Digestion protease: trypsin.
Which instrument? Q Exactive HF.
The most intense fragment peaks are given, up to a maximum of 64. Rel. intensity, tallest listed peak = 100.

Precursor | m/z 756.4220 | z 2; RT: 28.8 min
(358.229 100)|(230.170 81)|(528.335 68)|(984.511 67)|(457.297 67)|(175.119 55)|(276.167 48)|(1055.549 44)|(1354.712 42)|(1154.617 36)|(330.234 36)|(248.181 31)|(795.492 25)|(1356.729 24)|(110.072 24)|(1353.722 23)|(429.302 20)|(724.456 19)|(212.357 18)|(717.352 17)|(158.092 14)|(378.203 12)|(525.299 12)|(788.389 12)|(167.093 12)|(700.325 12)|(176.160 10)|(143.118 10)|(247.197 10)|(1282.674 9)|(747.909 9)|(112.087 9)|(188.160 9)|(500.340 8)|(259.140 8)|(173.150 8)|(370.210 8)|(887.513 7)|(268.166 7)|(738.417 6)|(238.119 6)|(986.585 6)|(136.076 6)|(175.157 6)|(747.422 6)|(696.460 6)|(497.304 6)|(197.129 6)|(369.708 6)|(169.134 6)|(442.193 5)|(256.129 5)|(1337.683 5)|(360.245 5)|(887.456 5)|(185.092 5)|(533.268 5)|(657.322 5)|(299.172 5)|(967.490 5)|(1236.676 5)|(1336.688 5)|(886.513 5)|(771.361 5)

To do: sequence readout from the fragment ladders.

The precursor ion (m/z 756.4220, charge 2+) has a neutral mass of 1510.829 Da.

Stepping through the y ions from the C-terminus, beginning from water plus a proton (19.018):
y1 175.119: +156.101 = R
y2 276.167: +101.048 = T
y? 533.268: +257.101 = tentatively A + W, or C(+57.02) + P, or E + Q, order unknown
y? 717.352: +184.084 = tentatively P + S, order unknown
y? 788.389: +71.037 = A
y? 887.456: +99.067 = V
y? 984.511: +97.055 = P
y? 1055.549: +71.038 = A
y? 1154.617: +99.068 = V
Spacing between the final y ion and MH+: 357.22 = Q with the terminal +229.16

b series from the N-terminal end, starting value H+ (1.007):
b1 358.229: +357.222 = Q with the terminal +229.16
b2 457.297: +99.068 = V
b3 528.335: +71.038 = A
b5 724.456: +196.121 = tentatively P + V, order unknown
b6 795.492: +71.036 = A
b? 1236.676: +441.184 = a stretch that the mass alone does not identify
Mass difference, last b ion to MH+ minus H2O: 257.15 = tentatively R + T, order unknown

Putting the steps together: (tmt)-QVAPVA<gap 184.084><gap 257.101>TR. This is not a full sequence.

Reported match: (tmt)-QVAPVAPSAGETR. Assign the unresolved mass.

184.084 = PS (calculated 184.085)
257.101 = AGE (calculated 257.101)
The whole peptide comes to 1510.831 Da, against 1510.829 measured.

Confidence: 0.99
Assigned peaks:
175.119: y1 +R
276.167: y2 +T
533.268: y5 +AGE
717.352: y7 +PS
788.389: y8 +A
887.456: y9 +V
984.511: y10 +P
1055.549: y11 +A
1154.617: y12 +V
358.229: b1 +(tmt)-Q
457.297: b2 +V
528.335: b3 +A
724.456: b5 +PV
795.492: b6 +A
1236.676: b11
158.092: y1-NH3
259.140: y2-NH3
700.325: y7-NH3
771.361: y8-NH3
967.490: y10-NH3
330.234: a1
429.302: a2
500.340: a3
696.460: a5
747.422: precursor-H2O++
747.909: precursor-NH3++
169.134: internal PV-CO
185.092: internal PS
197.129: internal PV
238.119: internal APS-H2O
256.129: internal APS
268.166: internal VAP
442.193: internal PSAGE
112.087: R-NH3 immonium
230.170: whole tag